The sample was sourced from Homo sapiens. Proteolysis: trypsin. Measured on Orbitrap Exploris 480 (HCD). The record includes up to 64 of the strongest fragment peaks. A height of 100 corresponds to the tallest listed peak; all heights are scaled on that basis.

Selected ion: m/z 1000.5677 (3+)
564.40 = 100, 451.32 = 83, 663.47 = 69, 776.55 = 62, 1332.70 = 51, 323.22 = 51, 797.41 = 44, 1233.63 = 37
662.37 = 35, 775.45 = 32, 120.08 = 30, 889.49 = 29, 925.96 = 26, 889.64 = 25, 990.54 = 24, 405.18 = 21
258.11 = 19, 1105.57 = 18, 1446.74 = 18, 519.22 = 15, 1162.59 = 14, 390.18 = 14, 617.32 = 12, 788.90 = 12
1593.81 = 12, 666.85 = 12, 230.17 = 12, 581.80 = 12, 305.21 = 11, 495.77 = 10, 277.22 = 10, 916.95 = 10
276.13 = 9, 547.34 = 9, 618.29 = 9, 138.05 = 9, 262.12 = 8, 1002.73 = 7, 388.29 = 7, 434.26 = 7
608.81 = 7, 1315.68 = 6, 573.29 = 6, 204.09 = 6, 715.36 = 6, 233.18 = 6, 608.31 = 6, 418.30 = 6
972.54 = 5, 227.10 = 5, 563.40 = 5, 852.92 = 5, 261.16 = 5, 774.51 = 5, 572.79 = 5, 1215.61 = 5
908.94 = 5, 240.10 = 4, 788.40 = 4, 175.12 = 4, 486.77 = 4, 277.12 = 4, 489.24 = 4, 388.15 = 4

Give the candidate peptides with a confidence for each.
1. [+304.2071]-ELDINTDGAVNFQEFLILVIK[+304.2071] - high

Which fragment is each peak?
- y_1+ +K[+304.2071], 451.32
- y_2+ +I, 564.40
- y_3+ +V, 663.47
- y_4+ +L, 776.55
- y_5+ +I, 889.64
- y_6+ +L, 1002.73
- b_1+ +[+304.2071]-E, 434.26
- b_2+ +L, 547.34
- b_3+ +D, 662.37
- b_4+ +I, 775.45
- b_5+ +N, 889.49
- b_6+ +T, 990.54
- b_7+ +D, 1105.57
- b_8+ +G, 1162.59
- b_9+ +A, 1233.63
- b_10+ +V, 1332.70
- b_11+ +N, 1446.74
- b_12+ +F, 1593.81
- b_6-H2O+, 972.54
- b_9-H2O+, 1215.61
- b_10-NH3+, 1315.68
- QE-H2O internal, 240.10
- QE internal, 258.11
- FL internal, 261.16
- NF internal, 262.12
- FQ internal, 276.13
- EF internal, 277.12
- NFQ internal, 390.18
- FQE internal, 405.18
- VNFQ internal, 489.24
- NFQE internal, 519.22
- imm. F, 120.08
- intact tag, 305.21

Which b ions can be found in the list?
b1, b2, b3, b4, b5, b6, b7, b8, b9, b10, b11 and b12.

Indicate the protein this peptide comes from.
Protein S100-A8 (S100A8, P05109), residues 57 to 77.